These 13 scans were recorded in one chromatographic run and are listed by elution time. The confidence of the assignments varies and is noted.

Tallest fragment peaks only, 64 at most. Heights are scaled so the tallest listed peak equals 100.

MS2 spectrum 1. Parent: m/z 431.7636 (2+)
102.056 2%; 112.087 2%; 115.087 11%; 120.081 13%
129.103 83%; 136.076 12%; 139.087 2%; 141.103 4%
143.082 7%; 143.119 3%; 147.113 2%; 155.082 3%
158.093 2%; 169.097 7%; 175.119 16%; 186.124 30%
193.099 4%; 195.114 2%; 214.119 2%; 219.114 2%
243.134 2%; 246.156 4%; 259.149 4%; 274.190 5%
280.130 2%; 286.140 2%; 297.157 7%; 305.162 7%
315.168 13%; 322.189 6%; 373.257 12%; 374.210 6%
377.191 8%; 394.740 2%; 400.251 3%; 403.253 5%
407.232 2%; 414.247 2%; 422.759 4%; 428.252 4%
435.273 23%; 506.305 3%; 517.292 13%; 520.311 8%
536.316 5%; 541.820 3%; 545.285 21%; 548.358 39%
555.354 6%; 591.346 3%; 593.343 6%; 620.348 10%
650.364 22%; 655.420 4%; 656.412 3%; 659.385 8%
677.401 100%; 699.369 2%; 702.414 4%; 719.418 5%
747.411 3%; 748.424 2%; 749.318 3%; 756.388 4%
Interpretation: GKEIIFR (prob. 99%)
Residues whose order the peaks leave open: none
Assignments: 102.056 [imm. E], 112.087 [imm. R-NH3], 120.081 [imm. F], 158.093 [y1-NH3], 169.097 [b2-NH3], 175.119 [y1], 186.124 [b2], 243.134 [int EI], 297.157 [b3-H2O], 305.162 [y2-NH3], 315.168 [b3], 322.189 [y2], 394.740 [y6-NH3(2+)], 403.253 [y6(2+)], 422.759 [prec-H2O(2+)], 428.252 [b4], 435.273 [y3], 548.358 [y4], 659.385 [y5-H2O], 677.401 [y5]

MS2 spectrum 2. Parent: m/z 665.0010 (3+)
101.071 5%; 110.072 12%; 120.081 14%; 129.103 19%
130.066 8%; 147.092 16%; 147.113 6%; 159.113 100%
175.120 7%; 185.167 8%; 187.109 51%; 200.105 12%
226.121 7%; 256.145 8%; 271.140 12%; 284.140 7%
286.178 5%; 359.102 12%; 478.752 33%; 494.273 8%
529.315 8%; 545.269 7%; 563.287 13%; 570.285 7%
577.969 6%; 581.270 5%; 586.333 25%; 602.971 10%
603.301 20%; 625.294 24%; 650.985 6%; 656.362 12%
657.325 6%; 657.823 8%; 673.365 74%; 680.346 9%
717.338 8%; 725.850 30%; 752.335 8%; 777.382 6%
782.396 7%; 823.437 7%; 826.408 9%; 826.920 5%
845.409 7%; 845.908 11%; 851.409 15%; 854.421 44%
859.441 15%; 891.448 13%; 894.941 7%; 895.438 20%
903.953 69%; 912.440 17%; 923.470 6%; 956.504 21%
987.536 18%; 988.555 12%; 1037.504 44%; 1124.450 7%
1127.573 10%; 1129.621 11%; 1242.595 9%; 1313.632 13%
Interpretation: SVVGSLHAN[+0.9840]GNPWSGPREK (prob. 98%)
Residues whose order the peaks leave open: S1-V2, G4-S5, P16-E18
Assignments: 110.072 [imm. H], 129.103 [y1-H2O], 130.066 [y2-NH3(2+)], 147.113 [y1], 159.113 [a2], 187.109 [b2], 256.145 [int PW-CO], 284.140 [int PW], 286.178 [b3], 478.752 [y8(2+)], 529.315 [y4], 586.333 [y5], 602.971 [y17(3+)], 603.301 [y17(3+) M+1], 657.325 [y12(2+)], 657.823 [y12(2+) M+1], 673.365 [y6], 717.338 [y13-NH3(2+)], 725.850 [y13(2+)], 782.396 [y14(2+)], 845.409 [y16-H2O(2+)], 845.908 [y16-NH3(2+)], 854.421 [y16(2+)], 859.441 [y7], 894.941 [y17-H2O(2+)], 895.438 [y17-NH3(2+)], 903.953 [y17(2+)], 923.470 [b10], 956.504 [y8], 1037.504 [b11], 1127.573 [y10], 1242.595 [y11], 1313.632 [y12]

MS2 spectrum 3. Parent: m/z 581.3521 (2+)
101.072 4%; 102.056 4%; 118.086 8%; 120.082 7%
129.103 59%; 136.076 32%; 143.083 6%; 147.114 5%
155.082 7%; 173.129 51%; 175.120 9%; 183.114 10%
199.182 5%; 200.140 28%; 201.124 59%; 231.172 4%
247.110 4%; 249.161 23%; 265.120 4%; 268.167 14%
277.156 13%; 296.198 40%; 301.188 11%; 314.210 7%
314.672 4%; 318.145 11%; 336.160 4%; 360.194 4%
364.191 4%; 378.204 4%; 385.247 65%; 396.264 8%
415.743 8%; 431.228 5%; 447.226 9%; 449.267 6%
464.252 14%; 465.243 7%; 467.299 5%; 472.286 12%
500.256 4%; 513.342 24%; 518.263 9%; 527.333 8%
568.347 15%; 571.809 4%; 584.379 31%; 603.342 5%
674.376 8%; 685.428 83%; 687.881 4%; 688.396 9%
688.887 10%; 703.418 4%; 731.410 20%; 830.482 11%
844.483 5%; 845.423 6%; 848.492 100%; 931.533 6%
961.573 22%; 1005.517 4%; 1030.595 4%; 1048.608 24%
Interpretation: ISIYTAKPGIV (prob. 99%)
Residues whose order the peaks leave open: P8-G9
Assignments: 118.086 [y1], 136.076 [imm. Y], 155.082 [int PG], 173.129 [a2], 183.114 [b2-H2O], 200.140 [int AK], 201.124 [b2], 231.172 [y2], 247.110 [int YT-H2O], 249.161 [int IY-CO], 265.120 [int YT], 268.167 [int PGI], 277.156 [int IY], 296.198 [b3-H2O], 301.188 [int TAK], 314.210 [b3], 318.145 [int YTA-H2O], 336.160 [int YTA], 360.194 [int IYT-H2O], 364.191 [int SIY], 378.204 [int IYT], 385.247 [y4], 396.264 [int KPGI], 415.743 [y8-H2O(2+)], 464.252 [int YTAK], 472.286 [y9-H2O(2+)], 513.342 [y5], 584.379 [y6], 685.428 [y7], 830.482 [y8-H2O], 848.492 [y8], 931.533 [b9], 961.573 [y9], 1030.595 [y10-H2O], 1048.608 [y10]

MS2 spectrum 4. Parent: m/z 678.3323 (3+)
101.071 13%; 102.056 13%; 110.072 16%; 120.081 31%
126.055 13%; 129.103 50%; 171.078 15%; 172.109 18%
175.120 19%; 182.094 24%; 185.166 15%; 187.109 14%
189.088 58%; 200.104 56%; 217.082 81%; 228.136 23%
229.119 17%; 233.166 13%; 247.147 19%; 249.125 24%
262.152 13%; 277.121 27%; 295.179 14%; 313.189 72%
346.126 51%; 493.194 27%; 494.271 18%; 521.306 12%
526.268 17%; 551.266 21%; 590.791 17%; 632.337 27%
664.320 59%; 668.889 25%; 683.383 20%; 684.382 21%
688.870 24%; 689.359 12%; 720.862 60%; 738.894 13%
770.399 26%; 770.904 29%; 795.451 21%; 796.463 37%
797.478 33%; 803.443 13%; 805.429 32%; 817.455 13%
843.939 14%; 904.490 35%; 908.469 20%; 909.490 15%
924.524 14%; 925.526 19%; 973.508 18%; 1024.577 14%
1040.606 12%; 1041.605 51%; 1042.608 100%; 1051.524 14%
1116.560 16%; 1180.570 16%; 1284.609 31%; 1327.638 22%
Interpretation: SEEFVIFEM[+15.9949]SGQEIKSR isolated at M+1 (prob. 99%)
Residues whose order the peaks leave open: S1-E2, G11-K15
Assignments: 101.071 [imm. Q], 102.056 [imm. E], 120.081 [imm. F], 175.120 [y1], 189.088 [a2], 217.082 [b2], 262.152 [y2], 346.126 [b3], 493.194 [b4], 494.271 [y9-CH4SO(2+)], 526.268 [y9(2+)], 590.791 [y10(2+)], 664.320 [y11(2+)], 688.870 [y12-CH4SO(2+)], 720.862 [y12(2+)], 770.399 [y13(2+)], 770.904 [y13(2+) M+1], 817.455 [y7], 843.939 [y14(2+)], 904.490 [y8], 1051.524 [y9], 1180.570 [y10], 1327.638 [y11]

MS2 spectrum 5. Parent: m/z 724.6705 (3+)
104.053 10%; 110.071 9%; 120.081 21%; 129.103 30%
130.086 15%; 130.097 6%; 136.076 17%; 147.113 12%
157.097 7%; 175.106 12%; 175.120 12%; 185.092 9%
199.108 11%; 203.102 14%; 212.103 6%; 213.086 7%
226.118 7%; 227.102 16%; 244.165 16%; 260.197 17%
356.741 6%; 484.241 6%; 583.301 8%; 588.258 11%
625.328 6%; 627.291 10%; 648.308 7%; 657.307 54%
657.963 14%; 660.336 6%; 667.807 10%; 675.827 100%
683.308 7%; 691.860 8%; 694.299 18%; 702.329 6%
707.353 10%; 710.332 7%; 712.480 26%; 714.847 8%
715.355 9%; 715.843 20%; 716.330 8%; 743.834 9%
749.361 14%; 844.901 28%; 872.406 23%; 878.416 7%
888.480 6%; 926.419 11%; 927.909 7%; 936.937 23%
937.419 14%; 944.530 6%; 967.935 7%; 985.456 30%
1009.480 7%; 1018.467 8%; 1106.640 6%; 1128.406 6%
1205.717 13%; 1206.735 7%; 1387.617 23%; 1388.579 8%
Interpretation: TTPEGSIVPDAGFETGTDDLK plus a sodium ion in place of a proton (+21.982 Da), site not determined (prob. 90%)
Assignments: 120.081 [imm. F], 129.103 [y1-H2O], 130.086 [y1-NH3], 147.113 [y1], 175.106 [a2], 185.092 [b2-H2O], 203.102 [b2], 260.197 [y2], 484.241 [int PEGSI], 588.258 [y11(2+)], 648.308 [y6], 657.307 [y19(3+)], 694.299 [y13(2+)], 743.834 [y14(2+)], 749.361 [y7], 872.406 [y17(2+)], 927.909 [y18-H2O(2+)], 936.937 [y18(2+)], 985.456 [y19(2+)], 1387.617 [y13]

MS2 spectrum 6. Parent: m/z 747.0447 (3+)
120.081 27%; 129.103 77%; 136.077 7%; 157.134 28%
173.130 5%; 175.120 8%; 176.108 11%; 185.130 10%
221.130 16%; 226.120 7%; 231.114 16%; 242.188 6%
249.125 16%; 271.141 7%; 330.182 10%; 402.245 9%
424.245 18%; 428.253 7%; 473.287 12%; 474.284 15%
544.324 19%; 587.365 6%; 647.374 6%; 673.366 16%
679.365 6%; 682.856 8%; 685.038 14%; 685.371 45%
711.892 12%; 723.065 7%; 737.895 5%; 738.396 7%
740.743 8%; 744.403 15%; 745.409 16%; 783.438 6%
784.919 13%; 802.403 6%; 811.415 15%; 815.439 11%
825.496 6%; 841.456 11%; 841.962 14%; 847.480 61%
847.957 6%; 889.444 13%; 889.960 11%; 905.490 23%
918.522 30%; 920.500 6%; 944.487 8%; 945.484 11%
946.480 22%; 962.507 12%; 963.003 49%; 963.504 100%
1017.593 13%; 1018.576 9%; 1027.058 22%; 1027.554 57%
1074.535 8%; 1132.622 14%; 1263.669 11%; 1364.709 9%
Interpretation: FTVNGVEQTMDVAPYVK[+14.0157]NGR (prob. 55%) / other (prob. 45%)
Assignments: 120.081 [imm. F], 136.077 [imm. Y], 175.120 [y1], 221.130 [a2], 231.114 [b2-H2O], 249.125 [b2], 271.141 [int VNG], 330.182 [b3-H2O], 424.245 [y7(2+)], 587.365 [y5], 673.366 [int PYVK[+14.0157]NG], 682.856 [y12(2+)], 737.895 [y13-H2O(2+)], 738.396 [y13-H2O(2+) M+1], 802.403 [y14-H2O(2+)], 811.415 [y14(2+)], 847.480 [y7], 889.444 [y16(2+)], 918.522 [y8], 946.480 [y17(2+)], 1017.593 [y9], 1132.622 [y10], 1263.669 [y11], 1364.709 [y12]

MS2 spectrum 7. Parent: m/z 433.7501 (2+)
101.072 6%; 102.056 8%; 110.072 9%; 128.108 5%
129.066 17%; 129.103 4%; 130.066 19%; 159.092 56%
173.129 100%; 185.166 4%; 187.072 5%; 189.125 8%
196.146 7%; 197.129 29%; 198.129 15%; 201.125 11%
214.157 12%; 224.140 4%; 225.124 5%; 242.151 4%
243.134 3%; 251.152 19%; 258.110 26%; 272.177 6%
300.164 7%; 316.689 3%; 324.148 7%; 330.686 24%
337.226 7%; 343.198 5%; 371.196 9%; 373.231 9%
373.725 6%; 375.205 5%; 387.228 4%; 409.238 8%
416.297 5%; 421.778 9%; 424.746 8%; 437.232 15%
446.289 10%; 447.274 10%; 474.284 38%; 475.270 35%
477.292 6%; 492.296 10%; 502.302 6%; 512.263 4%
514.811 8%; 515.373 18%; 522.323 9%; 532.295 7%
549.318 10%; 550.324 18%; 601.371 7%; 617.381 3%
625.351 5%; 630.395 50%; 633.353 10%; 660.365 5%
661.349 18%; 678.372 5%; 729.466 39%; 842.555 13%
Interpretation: QILHWLG (prob. 95%)
Residues whose order the peaks leave open: Q1-I2, L6-G7
Assignments: 101.072 [a1], 110.072 [imm. H], 159.092 [imm. W], 189.125 [y2], 214.157 [a2], 224.140 [b2-H2O], 225.124 [b2-NH3], 242.151 [b2], 330.686 [b5-H2O(2+)], 337.226 [b3-H2O], 375.205 [y3], 387.228 [b6-H2O(2+)], 424.746 [prec-H2O(2+)], 437.232 [int LHW], 474.284 [b4-H2O], 475.270 [b4-NH3], 492.296 [b4], 512.263 [y4], 625.351 [y5], 660.365 [b5-H2O], 661.349 [b5-NH3], 678.372 [b5]

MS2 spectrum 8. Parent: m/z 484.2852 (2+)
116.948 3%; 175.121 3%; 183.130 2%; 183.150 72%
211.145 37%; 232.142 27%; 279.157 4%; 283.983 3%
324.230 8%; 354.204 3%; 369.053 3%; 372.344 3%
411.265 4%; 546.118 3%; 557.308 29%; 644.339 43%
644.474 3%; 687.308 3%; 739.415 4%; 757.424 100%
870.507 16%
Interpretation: PILSPIDGR (prob. 99%)
Residues whose order the peaks leave open: P5-D7
Assignments: 175.121 [y1], 183.150 [a2], 211.145 [b2], 232.142 [y2], 279.157 [y5(2+)], 324.230 [b3], 411.265 [b4], 557.308 [y5], 644.339 [y6], 739.415 [y7-H2O], 757.424 [y7], 870.507 [y8]

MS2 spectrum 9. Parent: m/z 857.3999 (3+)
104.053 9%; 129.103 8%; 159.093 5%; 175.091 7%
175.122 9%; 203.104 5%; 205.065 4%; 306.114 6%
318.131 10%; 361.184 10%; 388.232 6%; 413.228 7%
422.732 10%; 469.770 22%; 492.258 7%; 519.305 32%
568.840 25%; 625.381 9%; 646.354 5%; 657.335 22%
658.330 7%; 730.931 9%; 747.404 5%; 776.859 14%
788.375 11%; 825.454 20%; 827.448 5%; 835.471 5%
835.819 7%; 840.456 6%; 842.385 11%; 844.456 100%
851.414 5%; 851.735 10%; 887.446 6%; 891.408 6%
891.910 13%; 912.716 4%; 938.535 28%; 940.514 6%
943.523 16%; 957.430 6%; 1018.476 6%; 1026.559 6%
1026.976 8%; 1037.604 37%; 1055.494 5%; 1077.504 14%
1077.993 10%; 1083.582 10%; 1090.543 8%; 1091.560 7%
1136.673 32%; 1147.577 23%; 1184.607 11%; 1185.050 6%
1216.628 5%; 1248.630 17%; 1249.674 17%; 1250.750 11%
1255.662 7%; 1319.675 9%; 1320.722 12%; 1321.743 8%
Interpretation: TTDVTGTITLPEGVEMVMPGDNVR, carrying a calcium ion in place of two protons (+37.947 Da) at an undetermined site (prob. 40%) / other (prob. 60%)
Assignments: 104.053 [imm. M], 175.122 [y1], 203.104 [b2], 318.131 [b3], 388.232 [y3], 657.335 [y6], 788.375 [y7], 851.735 [prec-NH3(3+)], 887.446 [y8], 891.408 [y16(2+)], 1018.476 [y9], 1026.976 [y19(2+)], 1077.504 [y20(2+)]

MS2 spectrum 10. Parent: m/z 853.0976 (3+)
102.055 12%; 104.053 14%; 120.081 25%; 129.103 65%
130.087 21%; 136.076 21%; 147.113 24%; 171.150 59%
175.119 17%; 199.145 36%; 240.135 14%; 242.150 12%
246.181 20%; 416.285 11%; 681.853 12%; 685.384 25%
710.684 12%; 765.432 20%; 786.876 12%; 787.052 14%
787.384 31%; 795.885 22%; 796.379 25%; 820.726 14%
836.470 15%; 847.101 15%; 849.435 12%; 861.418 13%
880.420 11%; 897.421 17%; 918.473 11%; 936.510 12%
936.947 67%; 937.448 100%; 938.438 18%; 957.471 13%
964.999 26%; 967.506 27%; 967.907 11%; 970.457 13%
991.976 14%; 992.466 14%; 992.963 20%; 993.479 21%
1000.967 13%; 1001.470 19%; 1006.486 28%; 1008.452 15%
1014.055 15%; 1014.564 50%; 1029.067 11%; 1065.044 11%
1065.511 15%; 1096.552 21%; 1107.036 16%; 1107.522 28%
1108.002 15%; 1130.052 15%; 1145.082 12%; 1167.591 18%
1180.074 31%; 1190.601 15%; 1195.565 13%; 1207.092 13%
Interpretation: VVTEKQPSEEQLAEMAFAMAVVK and a sodium ion in place of a proton (+21.982 Da), position not fixed by the fragments (prob. 90%)
Assignments: 102.055 [imm. E], 104.053 [imm. M], 120.081 [imm. F], 129.103 [y1-H2O], 130.087 [y1-NH3], 147.113 [y1], 171.150 [a2], 199.145 [b2], 242.150 [int QL], 246.181 [y2], 416.285 [y4], 685.384 [b6], 765.432 [y7], 786.876 [b14-H2O(2+)], 787.052 [y21(3+)], 787.384 [b14-NH3(2+)], 795.885 [b14(2+)], 836.470 [y8], 847.101 [prec-H2O(3+)], 861.418 [b15(2+)], 936.947 [y17(2+)], 937.448 [y17(2+) M+1], 967.506 [y9], 970.457 [b17(2+)], 991.976 [y18-H2O(2+)], 992.466 [y18-NH3(2+)], 992.963 [y18-NH3(2+) M+1], 1000.967 [y18(2+)], 1001.470 [y18(2+) M+1], 1065.044 [y19(2+)], 1096.552 [y10], 1107.036 [b20(2+)], 1167.591 [y11], 1180.074 [y21(2+)]

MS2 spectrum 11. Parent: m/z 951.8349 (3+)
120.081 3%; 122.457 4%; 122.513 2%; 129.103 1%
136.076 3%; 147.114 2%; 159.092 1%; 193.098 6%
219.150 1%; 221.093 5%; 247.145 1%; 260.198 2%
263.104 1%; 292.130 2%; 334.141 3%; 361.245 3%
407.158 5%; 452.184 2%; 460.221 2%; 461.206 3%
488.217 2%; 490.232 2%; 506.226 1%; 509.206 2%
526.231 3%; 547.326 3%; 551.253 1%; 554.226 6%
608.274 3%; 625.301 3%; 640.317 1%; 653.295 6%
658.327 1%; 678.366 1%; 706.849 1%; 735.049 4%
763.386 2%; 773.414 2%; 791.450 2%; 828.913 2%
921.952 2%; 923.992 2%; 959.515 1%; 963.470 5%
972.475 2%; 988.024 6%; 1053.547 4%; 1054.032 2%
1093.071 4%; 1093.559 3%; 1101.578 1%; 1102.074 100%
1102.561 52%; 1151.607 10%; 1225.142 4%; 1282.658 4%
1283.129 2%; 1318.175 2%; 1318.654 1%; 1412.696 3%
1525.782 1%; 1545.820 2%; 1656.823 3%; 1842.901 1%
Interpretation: GYADFIPLGASTIPLRGSEDIMWTIK isolated at M+2 (prob. 99%)
Residues whose order the peaks leave open: G1-Y2, I6-L8, S11-I13, P14-D20
Assignments: 120.081 [imm. F], 129.103 [y1-H2O], 136.076 [imm. Y], 147.114 [y1], 159.092 [imm. W], 193.098 [a2], 221.093 [b2], 260.198 [y2], 292.130 [b3], 361.245 [y3], 407.158 [b4], 526.231 [a5], 547.326 [y4], 554.226 [b5], 678.366 [y5], 773.414 [y13(2+)], 791.450 [y6], 923.992 [y16(2+)], 959.515 [y17(2+)], 988.024 [y18(2+)], 1318.654 [y11-NH3], 1545.820 [y13]

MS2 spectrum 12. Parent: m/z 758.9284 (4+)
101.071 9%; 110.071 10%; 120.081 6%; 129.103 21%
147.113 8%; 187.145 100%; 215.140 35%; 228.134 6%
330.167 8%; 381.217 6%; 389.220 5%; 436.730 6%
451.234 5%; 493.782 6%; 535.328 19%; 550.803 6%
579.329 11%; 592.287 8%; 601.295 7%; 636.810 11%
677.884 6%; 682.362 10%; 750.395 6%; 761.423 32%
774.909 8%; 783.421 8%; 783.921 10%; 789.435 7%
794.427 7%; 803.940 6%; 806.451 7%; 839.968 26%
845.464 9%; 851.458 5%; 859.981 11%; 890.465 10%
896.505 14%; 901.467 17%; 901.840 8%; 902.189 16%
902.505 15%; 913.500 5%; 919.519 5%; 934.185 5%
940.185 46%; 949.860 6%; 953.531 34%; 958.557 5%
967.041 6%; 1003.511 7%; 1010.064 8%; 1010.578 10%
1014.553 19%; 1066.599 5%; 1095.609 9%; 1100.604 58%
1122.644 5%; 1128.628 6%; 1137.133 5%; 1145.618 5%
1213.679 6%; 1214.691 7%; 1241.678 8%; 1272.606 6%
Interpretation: unidentified

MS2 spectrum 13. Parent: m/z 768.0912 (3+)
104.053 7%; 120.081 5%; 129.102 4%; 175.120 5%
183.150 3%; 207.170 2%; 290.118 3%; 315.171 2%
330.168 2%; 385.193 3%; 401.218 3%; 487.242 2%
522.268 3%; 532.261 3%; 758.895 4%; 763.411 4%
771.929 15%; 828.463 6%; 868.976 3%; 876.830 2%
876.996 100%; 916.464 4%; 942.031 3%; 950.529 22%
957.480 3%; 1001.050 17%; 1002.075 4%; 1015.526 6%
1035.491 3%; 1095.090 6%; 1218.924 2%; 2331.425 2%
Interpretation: LGMTFPLPQ[+0.9840]GLIRQFAAGVER (prob. 60%) / LGMTFPLPQGLIRQ[+0.9840]FAAGVER (prob. 25%) / other (prob. 15%)
Assignments under the best match: 104.053 [imm. M], 120.081 [imm. F], 175.120 [y1], 290.118 [int GMT], 385.193 [b4-H2O], 532.261 [b5-H2O], 763.411 [y14-NH3(2+)], 771.929 [y14(2+)], 828.463 [y15(2+)], 876.996 [y16(2+)], 942.031 [y17-NH3(2+)], 950.529 [b18(2+)], 1001.050 [y18(2+)], 1015.526 [y9-H2O], 1095.090 [y20(2+)]

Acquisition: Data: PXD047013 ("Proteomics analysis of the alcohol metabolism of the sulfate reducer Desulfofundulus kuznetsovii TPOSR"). Sample origin: Desulfofundulus sp. TPOSR. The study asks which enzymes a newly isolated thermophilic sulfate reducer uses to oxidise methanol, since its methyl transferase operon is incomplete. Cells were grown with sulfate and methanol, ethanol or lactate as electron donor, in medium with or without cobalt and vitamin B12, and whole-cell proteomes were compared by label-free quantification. Experimental condition: strain: TPOSR (DSM 110707); genome: GCF_011393055.1; material: cells; treatment: lactate (20 mM) as electron donor; time: mid-exponential phase. Peptides were generated by digestion with trypsin. Setup: Orbitrap Exploris 480, HCD.